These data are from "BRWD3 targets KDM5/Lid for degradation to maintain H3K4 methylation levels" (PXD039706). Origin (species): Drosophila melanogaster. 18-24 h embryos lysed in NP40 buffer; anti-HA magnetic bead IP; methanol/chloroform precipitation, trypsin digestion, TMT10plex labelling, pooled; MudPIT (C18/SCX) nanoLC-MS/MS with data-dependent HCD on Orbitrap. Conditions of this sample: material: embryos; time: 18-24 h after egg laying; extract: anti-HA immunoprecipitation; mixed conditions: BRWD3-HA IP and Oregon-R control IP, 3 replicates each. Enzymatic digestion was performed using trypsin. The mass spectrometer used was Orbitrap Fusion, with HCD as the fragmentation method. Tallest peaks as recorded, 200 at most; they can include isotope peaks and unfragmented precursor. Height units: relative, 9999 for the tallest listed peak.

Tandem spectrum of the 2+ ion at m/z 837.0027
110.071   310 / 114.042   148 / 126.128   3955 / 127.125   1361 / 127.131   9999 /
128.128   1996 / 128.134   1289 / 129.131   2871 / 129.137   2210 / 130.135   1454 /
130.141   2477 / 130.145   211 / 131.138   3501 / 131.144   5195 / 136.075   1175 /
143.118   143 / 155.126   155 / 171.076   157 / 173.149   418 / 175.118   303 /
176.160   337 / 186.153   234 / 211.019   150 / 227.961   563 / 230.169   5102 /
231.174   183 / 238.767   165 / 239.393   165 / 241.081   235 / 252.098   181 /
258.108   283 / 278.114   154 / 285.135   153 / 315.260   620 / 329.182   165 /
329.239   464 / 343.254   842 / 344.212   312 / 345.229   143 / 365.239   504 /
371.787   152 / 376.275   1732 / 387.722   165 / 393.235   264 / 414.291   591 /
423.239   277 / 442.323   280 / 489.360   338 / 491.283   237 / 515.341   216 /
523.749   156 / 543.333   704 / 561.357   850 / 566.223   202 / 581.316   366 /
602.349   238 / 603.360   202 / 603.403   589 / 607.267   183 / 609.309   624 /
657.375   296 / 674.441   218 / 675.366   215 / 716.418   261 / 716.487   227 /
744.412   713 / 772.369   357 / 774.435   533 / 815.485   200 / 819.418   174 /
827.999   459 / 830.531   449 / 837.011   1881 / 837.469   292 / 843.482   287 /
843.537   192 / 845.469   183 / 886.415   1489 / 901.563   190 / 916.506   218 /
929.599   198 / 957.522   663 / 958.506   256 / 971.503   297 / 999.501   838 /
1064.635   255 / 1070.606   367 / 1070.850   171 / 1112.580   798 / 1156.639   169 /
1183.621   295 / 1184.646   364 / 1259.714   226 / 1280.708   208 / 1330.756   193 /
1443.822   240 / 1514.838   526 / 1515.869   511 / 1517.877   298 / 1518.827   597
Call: (+229.16)-LAENSVNLNLK(+229.16)
Conf.: 0.99
Other contenders: none found
PTMs: a TMT 6/10/11-plex tag on the N-terminus and a TMT 6/10/11-plex tag on K11
Calculated monoisotopic mass: 1671.9925 Da
Error: -1.0 ppm
Bond coverage: 10 of 10
Protein match: Ubiquitin-like modifier-activating enzyme ATG7 (Atg7, Q7JY94)
Protein positions: 312-322
What each peak is:
m/z 126.128: reporter
m/z 127.125: reporter
m/z 127.131: reporter
m/z 128.128: reporter
m/z 128.134: reporter
m/z 129.131: reporter
m/z 129.137: reporter
m/z 130.135: reporter
m/z 130.141: reporter
m/z 130.145: reporter
m/z 131.138: reporter
m/z 131.144: reporter
m/z 230.169: whole tag
m/z 231.174: whole tag+i
m/z 315.260: a1
m/z 343.254: b1
m/z 376.275: y1
m/z 414.291: b2
m/z 489.360: y2
m/z 515.341: a3
m/z 543.333: b3
m/z 603.403: y3
m/z 657.375: b4
m/z 716.418: a5
m/z 716.487: y4
m/z 744.412: b5
m/z 815.485: a6
m/z 827.999: precursor-H2O^2
m/z 830.531: y5
m/z 843.482: b6
m/z 929.599: y6
m/z 957.522: b7
m/z 1070.606: b8
m/z 1184.646: b9
m/z 1259.714: y9
m/z 1280.708: b10-NH3
m/z 1330.756: y10